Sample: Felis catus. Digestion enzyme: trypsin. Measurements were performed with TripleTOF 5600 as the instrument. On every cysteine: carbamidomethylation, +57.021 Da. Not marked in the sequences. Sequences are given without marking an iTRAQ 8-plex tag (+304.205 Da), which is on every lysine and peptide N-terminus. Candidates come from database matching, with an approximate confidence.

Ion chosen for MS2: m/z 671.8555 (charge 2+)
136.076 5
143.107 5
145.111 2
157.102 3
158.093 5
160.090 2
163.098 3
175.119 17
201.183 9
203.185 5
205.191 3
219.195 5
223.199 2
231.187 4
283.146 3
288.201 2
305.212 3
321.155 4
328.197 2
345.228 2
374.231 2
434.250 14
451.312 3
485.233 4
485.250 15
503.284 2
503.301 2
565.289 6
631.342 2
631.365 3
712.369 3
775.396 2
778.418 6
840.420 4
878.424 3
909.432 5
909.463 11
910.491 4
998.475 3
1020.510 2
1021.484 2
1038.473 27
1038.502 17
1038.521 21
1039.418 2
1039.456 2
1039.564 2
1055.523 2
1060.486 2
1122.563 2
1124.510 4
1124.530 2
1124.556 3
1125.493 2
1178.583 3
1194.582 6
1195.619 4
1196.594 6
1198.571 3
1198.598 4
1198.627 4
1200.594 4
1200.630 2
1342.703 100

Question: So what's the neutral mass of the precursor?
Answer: The expression (m/z − 1.00728) × 2 evaluates to 1341.696 Da.

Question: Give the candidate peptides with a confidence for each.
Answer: EMFQSAGIR
Match probability: 99%
Other possibilities: n/a

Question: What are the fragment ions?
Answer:
y1: 175.119
y2: 288.201
y3: 345.228
y5: 503.301
y6: 631.342
y7: 778.418
y8: 909.463
b1: 434.250
b2: 565.289
b3: 712.369
b4: 840.420
b6: 998.475
b7: 1055.523
y1-NH3: 158.093
y3-NH3: 328.197
b5-H2O: 909.432
b7-NH3: 1038.473
p: 1342.703
tag ion: 305.212